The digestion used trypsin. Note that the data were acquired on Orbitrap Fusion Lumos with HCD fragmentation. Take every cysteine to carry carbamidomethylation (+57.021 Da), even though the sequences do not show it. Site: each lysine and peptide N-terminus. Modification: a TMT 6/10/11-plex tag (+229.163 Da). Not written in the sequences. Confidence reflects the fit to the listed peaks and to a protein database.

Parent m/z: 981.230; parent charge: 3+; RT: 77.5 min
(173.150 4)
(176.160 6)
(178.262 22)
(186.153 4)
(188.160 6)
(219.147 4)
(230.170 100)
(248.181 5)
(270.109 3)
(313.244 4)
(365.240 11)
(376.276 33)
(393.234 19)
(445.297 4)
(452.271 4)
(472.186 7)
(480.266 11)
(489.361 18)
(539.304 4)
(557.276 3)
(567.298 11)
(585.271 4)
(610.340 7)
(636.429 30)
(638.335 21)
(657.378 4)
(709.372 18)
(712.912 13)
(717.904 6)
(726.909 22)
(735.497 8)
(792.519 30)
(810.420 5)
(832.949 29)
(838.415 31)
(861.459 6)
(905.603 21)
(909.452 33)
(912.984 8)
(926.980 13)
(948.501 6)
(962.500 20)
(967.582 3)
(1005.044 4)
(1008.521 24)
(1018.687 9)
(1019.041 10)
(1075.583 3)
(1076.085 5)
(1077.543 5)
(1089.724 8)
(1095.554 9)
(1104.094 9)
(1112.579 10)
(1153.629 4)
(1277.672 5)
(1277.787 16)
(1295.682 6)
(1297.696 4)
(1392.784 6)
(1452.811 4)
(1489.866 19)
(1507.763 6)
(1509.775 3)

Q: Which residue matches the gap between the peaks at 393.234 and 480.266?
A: The gap amounts to 87.032; the matching residue is serine (S) at residue mass 87.032.

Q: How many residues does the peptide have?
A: Residues: 22.

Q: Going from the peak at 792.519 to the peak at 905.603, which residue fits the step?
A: The difference is 113.084, which corresponds to leucine or isoleucine (L/I), residue mass 113.084.

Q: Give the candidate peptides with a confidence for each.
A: YSSAAEAVSKPDGMAILGVFLK [99%]

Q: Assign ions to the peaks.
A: whole tag at 230.170, internal PDG at 270.109, a1 at 365.240, y1 at 376.276, b1 at 393.234, internal SK at 445.297, a2 at 452.271, internal PDGMA at 472.186, b2 at 480.266, y2 at 489.361, a3 at 539.304, b3 at 567.298, internal PDGMAI at 585.271, a4 at 610.340, y3 at 636.429, b4 at 638.335, internal SKPD at 657.378, b5 at 709.372, b10-H2O++ at 717.904, b10++ at 726.909, y4 at 735.497, y5 at 792.519, a6 at 810.420, b12++ at 832.949, b6 at 838.415, b13++ at 861.459, y6 at 905.603, b7 at 909.452, b14++ at 926.980, b15++ at 962.500, y14++ at 967.582, b8 at 1008.521, y7 at 1018.687, b16++ at 1019.041, b17++ at 1075.583, b17++ M+1 at 1076.085, b9-H2O at 1077.543, y8 at 1089.724, b9 at 1095.554, b18++ at 1104.094, b19++ at 1153.629, y10 at 1277.787, b10 at 1452.811, y12 at 1489.866

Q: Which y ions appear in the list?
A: y1, y2, y3, y4, y5, y6, y7, y8, y10, y12 and y14.

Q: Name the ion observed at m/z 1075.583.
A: The annotation at m/z 1075.583 is b17++, which stands for the first 17 residues (YSSAAEAVSKPDGMAIL), charge 2+.

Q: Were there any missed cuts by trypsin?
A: There are none.

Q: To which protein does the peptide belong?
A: Carbonic anhydrase (H671_2g6156, A0A061IF07), residues 131 to 152 (not unique: other genes encoding it, 1).